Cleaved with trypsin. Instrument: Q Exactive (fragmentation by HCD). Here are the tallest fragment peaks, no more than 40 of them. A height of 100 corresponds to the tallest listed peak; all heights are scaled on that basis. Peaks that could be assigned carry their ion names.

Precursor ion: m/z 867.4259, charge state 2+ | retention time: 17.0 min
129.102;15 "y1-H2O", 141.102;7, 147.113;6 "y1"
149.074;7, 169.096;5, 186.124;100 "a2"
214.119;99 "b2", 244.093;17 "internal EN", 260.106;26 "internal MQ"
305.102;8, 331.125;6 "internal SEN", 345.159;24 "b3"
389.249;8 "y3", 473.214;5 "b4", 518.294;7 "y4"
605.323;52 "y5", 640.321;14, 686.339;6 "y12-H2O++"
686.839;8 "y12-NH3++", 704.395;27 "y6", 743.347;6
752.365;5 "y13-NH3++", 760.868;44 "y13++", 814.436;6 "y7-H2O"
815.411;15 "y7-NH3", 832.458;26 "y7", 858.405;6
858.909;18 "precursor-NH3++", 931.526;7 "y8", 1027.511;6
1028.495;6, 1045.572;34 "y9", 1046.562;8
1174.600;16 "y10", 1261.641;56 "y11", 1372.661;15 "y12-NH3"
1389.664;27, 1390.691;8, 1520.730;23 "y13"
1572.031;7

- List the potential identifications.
  NVMQSENVQVSENKK (prob. 99%)